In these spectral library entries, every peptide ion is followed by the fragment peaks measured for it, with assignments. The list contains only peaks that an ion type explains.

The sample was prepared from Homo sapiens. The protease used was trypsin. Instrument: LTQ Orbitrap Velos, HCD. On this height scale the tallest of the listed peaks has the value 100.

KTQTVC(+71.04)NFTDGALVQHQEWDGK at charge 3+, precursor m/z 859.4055
101.0709/9 immonium Q
110.0714/26 immonium H
120.0805/52 immonium F
129.1021/100 y1-H2O
130.0858/21 y1-NH3
147.1120/22 y1
159.0914/12 immonium W
186.1239/20 y2-H2O
204.1339/78 y2
212.1015/8 internal TQ-H2O
230.1130/22 internal TQ
266.1248/20 internal QH
289.0966/25 internal C(+71.04)N
319.1601/33 y3
505.2438/20 y4
505.7246/11 y8-NH3^2+
558.3221/28 b5
634.2881/21 y5
732.3701/14 b6
745.3168/15 y6-NH3
762.3436/27 y6
846.4216/11 b7
899.3985/49 y7
1010.4371/17 y8-NH3
1027.4497/21 y8
1310.6544/13 y11
1337.6014/11 b12
1367.6702/16 y12
ID confidence: fairly confident